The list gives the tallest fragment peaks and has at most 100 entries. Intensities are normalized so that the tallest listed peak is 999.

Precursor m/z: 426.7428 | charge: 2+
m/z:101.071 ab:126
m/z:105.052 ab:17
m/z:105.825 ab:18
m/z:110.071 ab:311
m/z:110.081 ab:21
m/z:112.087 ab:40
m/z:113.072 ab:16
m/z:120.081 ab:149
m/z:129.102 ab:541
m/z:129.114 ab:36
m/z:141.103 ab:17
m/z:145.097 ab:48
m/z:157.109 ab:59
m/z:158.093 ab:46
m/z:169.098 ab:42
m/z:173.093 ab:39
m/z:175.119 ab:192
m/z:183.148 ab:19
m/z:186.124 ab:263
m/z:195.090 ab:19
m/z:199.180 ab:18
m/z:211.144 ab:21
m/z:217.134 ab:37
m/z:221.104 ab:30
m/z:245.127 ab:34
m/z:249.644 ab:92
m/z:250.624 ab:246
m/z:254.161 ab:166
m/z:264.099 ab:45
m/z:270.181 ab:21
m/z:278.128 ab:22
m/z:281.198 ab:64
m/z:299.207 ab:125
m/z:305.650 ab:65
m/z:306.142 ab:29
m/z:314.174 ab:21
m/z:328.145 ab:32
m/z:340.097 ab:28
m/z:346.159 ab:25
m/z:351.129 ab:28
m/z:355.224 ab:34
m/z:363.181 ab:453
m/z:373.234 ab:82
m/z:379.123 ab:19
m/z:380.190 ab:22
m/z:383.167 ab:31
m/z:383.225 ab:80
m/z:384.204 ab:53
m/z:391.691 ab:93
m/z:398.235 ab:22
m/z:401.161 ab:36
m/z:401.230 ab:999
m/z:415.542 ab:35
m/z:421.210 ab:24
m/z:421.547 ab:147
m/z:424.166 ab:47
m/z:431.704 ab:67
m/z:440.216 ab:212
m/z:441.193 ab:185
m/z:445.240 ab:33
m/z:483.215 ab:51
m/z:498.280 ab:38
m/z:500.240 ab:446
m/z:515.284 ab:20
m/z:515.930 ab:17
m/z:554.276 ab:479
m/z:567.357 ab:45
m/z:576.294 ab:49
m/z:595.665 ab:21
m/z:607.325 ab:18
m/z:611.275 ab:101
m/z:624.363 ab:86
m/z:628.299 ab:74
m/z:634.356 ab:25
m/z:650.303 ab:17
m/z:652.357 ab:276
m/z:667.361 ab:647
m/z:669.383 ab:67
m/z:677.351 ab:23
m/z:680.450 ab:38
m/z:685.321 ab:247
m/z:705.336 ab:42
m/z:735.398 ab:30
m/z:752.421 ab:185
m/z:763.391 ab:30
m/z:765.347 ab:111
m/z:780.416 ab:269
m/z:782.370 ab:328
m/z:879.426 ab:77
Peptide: GKIIYCR
Probability: 0.99
Formula: C38H65N11O9S; Mass error: +2.7 ppm; Bonds covered: 6 of 6; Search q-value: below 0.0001; Protein match: Multifunctional fusion protein (murB, B2UPW2); Location: 219-225; Species: Akkermansia muciniphila; Observed mass: 851.471 Da; Residues whose order the peaks leave open: none
What each peak is:
175.119 y1+
278.128 y2+
441.193 y3+
554.276 y4+
667.361 y5+
398.235 y6++
186.124 b2+
299.207 b3+
157.109 y1-H2O+
158.093 y1-NH3+
424.166 y3-NH3+
169.098 b2-NH3+
281.198 b3-H2O+
112.087 imm(R-NH3)
129.114 imm(R)
Probable second peptide in the scan: RPFPPGQHGMR (3+), giving b2+ 254.161, y3+ 363.181, b3+ 401.230, b4+ 498.280, y4+ 500.240, y5+ 628.299, b6+ 652.357, y6+ 685.321, b7+ 780.416, y7+ 782.370, y8+ 879.426

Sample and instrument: In terms of species, the sample is from Akkermansia muciniphila ATCC BAA-835. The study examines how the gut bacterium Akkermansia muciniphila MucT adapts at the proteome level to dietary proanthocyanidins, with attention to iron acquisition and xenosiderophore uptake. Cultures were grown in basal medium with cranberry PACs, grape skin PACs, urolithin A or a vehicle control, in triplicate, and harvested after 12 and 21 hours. Sample details: strain: MucT (ATCC BAA-835); material: cells; medium: basal medium; treatment: vehicle control; time: 21 h. Proteolysis was carried out with trypsin. The mass spectrometer used was Orbitrap Exploris 480, with HCD as the fragmentation method.